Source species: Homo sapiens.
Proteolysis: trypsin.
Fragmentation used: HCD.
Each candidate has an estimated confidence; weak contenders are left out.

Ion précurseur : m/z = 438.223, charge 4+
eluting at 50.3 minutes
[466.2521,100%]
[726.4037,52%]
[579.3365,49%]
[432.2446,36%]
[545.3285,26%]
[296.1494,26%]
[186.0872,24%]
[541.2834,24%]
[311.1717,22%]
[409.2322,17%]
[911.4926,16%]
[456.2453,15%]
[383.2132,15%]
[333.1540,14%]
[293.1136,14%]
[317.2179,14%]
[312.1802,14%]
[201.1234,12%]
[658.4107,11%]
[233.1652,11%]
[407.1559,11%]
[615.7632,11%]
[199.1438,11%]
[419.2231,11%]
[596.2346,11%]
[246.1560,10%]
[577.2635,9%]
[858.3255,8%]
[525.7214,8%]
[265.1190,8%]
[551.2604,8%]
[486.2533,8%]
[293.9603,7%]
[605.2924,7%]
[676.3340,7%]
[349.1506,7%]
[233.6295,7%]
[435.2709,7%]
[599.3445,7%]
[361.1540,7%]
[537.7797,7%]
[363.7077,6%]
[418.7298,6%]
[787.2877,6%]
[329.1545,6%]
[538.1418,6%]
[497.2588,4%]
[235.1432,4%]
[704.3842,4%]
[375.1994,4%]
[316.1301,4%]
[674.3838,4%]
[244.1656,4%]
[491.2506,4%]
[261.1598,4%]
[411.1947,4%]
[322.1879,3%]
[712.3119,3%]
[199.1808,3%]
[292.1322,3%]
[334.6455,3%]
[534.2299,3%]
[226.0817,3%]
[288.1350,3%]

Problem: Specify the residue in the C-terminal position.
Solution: Arginine (R)

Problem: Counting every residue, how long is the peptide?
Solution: It contains 15 residues.

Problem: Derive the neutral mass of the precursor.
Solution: 1748.863 Da, i.e. (m/z − 1.00728) × 4.

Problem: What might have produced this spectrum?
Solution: VVYENAYGQFIGPHR
Chance of being right: 0.99

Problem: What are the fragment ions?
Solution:
- 186.0872: int(NA)
- 199.1438: b2
- 233.1652: int(FI-CO)
- 233.6295: y4++
- 261.1598: int(FI)
- 265.1190: int(YE-CO)
- 292.1322: int(AYG)
- 293.1136: int(YE)
- 312.1802: y2
- 333.1540: int(GQF)
- 349.1506: int(NAY)
- 363.7077: y6++
- 407.1559: int(YEN)
- 409.2322: y3
- 419.2231: y7-NH3++
- 456.2453: y8++
- 466.2521: y4
- 491.2506: b4
- 537.7797: y9++
- 579.3365: y5
- 605.2924: b5
- 676.3340: b6
- 726.4037: y6
- 911.4926: y8